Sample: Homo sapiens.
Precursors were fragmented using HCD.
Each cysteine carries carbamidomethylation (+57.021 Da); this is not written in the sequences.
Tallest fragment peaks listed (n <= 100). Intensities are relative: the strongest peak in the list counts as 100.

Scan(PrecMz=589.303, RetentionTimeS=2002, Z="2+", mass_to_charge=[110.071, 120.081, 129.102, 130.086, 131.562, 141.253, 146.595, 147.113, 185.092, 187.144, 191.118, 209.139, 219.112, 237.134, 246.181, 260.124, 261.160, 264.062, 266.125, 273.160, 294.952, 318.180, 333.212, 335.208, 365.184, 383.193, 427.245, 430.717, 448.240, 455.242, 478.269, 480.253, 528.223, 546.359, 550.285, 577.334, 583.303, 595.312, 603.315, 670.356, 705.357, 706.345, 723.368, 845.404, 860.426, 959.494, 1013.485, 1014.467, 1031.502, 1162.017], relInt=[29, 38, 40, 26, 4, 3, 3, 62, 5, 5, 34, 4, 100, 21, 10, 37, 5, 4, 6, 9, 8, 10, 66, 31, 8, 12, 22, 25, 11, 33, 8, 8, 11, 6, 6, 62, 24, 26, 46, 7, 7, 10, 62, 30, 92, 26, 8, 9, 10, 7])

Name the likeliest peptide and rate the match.
FAVHQFDSVK (very strong)

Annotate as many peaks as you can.
147.113,y1
246.181,y2
333.212,y3
448.240,y4
595.312,y5
723.368,y6
860.426,y7
430.717,y7^2
959.494,y8
480.253,y8^2
219.112,b2
318.180,b3
455.242,b4
583.303,b5
845.404,b7
1031.502,b9
129.102,y1-18
130.086,y1-17
705.357,y6-18
706.345,y6-17
1013.485,b9-18
1014.467,b9-17
191.118,a2
427.245,a4
209.139,internal-VH-28
237.134,internal-VH
266.125,internal-HQ
528.223,internal-HQFD
110.071,immonium H
120.081,immonium F

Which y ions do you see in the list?
y1, y2, y3, y4, y5, y6, y7 and y8.

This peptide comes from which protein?
Glutamyl aminopeptidase (ENPEP, Q07075), residues 289 to 298.

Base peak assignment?
The peak at m/z 219.112 is b2: the first 2 residues (FA), charge 1+.

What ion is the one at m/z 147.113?
The identity of the m/z 147.113 peak is y1: the last residue (K), charge 1+.